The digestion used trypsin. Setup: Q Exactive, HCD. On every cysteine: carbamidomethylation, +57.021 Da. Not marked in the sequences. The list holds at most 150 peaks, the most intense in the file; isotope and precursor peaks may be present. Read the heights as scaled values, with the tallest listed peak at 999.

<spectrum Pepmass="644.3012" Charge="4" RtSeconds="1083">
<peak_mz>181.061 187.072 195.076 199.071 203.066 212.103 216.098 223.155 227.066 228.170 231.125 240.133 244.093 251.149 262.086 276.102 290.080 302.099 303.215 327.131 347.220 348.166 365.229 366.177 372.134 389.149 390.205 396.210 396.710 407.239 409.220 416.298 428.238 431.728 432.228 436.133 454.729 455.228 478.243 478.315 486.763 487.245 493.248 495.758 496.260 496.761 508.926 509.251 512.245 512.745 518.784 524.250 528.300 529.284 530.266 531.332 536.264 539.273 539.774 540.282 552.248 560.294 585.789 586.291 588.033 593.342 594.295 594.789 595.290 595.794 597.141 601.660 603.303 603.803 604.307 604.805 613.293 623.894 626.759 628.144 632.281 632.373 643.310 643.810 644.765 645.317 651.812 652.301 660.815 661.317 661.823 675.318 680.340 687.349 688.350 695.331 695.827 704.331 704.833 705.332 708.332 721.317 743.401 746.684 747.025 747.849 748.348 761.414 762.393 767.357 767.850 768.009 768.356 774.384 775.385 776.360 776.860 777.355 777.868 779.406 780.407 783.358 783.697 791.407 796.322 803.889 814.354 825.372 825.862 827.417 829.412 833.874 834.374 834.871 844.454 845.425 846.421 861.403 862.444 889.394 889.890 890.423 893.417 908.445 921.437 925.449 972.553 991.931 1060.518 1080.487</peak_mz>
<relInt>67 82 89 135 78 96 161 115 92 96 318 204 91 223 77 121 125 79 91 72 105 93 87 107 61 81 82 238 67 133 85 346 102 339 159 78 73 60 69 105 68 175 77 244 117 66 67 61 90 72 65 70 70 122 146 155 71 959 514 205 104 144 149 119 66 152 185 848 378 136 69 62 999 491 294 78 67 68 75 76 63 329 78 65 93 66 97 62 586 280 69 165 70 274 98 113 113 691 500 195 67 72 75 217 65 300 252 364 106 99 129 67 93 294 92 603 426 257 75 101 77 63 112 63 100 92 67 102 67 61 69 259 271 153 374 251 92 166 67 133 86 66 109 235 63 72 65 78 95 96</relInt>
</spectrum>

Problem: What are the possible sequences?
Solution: VKHLDGEEDGSSDQSQASGTTGGRR - confident, 99%

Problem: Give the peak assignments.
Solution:
mz,ion
791.407,y8
396.210,y8(2+)
862.444,y9
431.728,y9(2+)
495.758,y10(2+)
539.273,y11(2+)
603.303,y12(2+)
660.815,y13(2+)
704.331,y14(2+)
747.849,y15(2+)
776.360,y16(2+)
833.874,y17(2+)
228.170,b2
365.229,b3
478.315,b4
593.342,b5
779.406,b7
390.205,b7(2+)
908.445,b8
454.729,b8(2+)
512.245,b9(2+)
1080.487,b10
428.238,y4-NH3
528.300,y5-H2O
529.284,y5-NH3
687.349,y7-NH3
774.384,y8-NH3
845.425,y9-NH3
487.245,y10-NH3(2+)
1060.518,y11-NH3
530.266,y11-H2O(2+)
594.295,y12-H2O(2+)
594.789,y12-NH3(2+)
651.812,y13-H2O(2+)
652.301,y13-NH3(2+)
695.331,y14-H2O(2+)
695.827,y14-NH3(2+)
767.357,y16-H2O(2+)
767.850,y16-NH3(2+)
889.394,y18-H2O(2+)
347.220,b3-H2O
187.072,internal GE
203.066,internal SD
216.098,internal QS
223.155,internal HL-CO
244.093,internal DQ
251.149,internal HL
302.099,internal DGE
366.177,internal HLD
396.710,y8(2+) iso1
432.228,y9(2+) iso1
455.228,b8(2+) iso1
496.260,y10(2+) iso1
496.761,y10(2+) iso2
512.745,b9(2+) iso1
539.774,y11(2+) iso1
595.290,y12-NH3(2+) iso1
595.794,y12-NH3(2+) iso2
603.803,y12(2+) iso1
604.307,y12(2+) iso2
604.805,y12(2+) iso3
661.317,y13(2+) iso1
661.823,y13(2+) iso2
688.350,y7-NH3 iso1
704.833,y14(2+) iso1
705.332,y14(2+) iso2
748.348,y15(2+) iso1
768.356,y16-NH3(2+) iso1
775.385,y8-NH3 iso1
776.860,y16(2+) iso1
777.355,y16(2+) iso2
780.407,b7 iso1
834.374,y17(2+) iso1
834.871,y17(2+) iso2
846.421,y9-NH3 iso1
889.890,y18-H2O(2+) iso1

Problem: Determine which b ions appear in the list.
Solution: b2, b3, b4, b5, b7, b8, b9 and b10.

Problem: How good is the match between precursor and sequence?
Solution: Compared with the calculated m/z (644.2998), the error amounts to +2.1 ppm.